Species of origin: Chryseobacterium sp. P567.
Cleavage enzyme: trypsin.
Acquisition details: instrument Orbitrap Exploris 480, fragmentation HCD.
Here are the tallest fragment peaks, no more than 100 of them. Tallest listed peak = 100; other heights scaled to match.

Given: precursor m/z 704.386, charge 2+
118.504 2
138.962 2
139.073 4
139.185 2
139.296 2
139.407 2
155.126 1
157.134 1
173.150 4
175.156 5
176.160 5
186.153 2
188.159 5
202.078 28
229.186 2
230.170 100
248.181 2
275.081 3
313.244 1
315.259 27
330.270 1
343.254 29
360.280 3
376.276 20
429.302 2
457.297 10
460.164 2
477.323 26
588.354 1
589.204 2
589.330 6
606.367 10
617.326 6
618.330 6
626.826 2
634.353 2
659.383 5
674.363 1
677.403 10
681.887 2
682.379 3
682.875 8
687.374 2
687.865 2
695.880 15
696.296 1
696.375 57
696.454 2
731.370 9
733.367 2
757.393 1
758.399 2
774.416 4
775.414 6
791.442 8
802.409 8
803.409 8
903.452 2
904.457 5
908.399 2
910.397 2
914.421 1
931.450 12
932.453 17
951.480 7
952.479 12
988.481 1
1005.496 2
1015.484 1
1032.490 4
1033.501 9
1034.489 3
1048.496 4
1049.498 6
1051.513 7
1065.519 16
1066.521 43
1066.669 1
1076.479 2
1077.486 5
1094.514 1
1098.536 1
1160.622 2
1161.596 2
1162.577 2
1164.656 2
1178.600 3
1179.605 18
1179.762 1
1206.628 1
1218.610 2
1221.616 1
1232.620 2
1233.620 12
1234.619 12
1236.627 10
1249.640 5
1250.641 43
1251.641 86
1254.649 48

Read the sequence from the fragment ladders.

The neutral mass of the precursor (m/z 704.386, 2+) is 1406.757 Da.

Stepping through the y ions from the C-terminus, beginning from water plus a proton (19.018):
y1 376.276: +357.258 = K(+229.16)
y2 477.323: +101.047 = T
y3 606.367: +129.044 = E
y4 677.403: +71.036 = A
y5 791.442: +114.039 = N
y6 951.480: +160.038 = C(+57.02)
y7 1065.519: +114.039 = N
Subtract the last y ion from the whole peptide (MH+): 342.25 = L/I with the terminal +229.16

b-ion ladder, read starting at the N-terminus, from a single proton (1.007):
b1 343.254: +342.247 = L/I with the terminal +229.16
b2 457.297: +114.043 = N
b3 617.326: +160.029 = C(+57.02)
b4 731.370: +114.044 = N
b5 802.409: +71.039 = A
b6 931.450: +129.041 = E
b7 1032.490: +101.040 = T
Between the last b ion and the whole peptide (MH+ - H2O): 357.26 = K(+229.16)

The assignment is [TMT6plex]-INC[Carbamidomethyl]NAETK[TMT6plex], and calculation gives its mass as 1406.759 Da. These steps cannot tell L from I.

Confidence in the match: very high
Identified fragments:
y1 +K[TMT6plex] 376.28
y2 +T 477.32
y3 +E 606.37
y4 +A 677.40
y5 +N 791.44
y6 +C[Carbamidomethyl] 951.48
y7 +N 1065.52
b1 +[TMT6plex]-I 343.25
b2 +N 457.30
b3 +C[Carbamidomethyl] 617.33
b4 +N 731.37
b5 +A 802.41
b6 +E 931.45
b7 +T 1032.49
y3-H2O 588.35
y5-NH3 774.42
y7-NH3 1048.50
b6-NH3 914.42
a1 315.26
a2 429.30
a3 589.33
a6 903.45
prec-NH3^2+ 695.88
int. NC[Carbamidomethyl]NA 460.16
whole tag 230.17